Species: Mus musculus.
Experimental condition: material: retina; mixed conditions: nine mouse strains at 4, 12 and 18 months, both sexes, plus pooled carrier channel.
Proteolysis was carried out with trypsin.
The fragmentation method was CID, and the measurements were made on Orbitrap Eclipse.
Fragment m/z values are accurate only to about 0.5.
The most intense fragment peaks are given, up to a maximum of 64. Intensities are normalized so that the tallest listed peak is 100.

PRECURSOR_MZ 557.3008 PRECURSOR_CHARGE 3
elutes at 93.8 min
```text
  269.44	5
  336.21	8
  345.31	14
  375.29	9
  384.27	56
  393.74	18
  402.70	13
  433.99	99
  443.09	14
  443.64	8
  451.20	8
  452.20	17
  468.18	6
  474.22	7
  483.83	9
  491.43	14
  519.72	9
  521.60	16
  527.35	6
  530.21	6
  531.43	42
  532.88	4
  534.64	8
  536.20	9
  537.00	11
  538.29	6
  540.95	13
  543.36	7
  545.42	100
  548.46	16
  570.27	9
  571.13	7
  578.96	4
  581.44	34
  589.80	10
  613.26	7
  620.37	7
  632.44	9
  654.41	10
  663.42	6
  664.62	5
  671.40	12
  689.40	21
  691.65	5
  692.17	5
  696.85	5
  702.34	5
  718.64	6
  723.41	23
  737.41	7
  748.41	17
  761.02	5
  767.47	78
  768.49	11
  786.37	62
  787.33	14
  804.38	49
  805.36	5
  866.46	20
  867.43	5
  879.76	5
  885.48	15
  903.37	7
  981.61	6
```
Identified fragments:
474.22: y4
531.43: y5
632.44: y6
689.40: y7
804.38: y8
402.70: y8^2+
903.37: y9
452.20: y9^2+
545.42: y10^2+
468.18: b1
581.44: b2
767.47: b3
384.27: b3^2+
866.46: b4
433.99: b4^2+
981.61: b5
491.43: b5^2+
519.72: b6^2+
570.27: b7^2+
663.42: b9^2+
748.41: b11^2+
671.40: y7-H2O
336.21: y7-H2O^2+
393.74: y8-H2O^2+
885.48: y9-H2O
589.80: b8-H2O^2+
654.41: b9-H2O^2+
345.31: y3 or y7^2+
768.49: b3 M+1
805.36: y8 M+1
867.43: b4 M+1
Sequence: [TMTpro]-YIWVDGTGEGLR (prob. 0.99)
PTMs: a TMTpro tag on the N-terminus; Chemical formula: C70[13C]7H117N17[15N]2O22; Precursor mass error: +0.6 ppm; Protein: Glutamine synthetase (Glul, P15105); Species: Mus musculus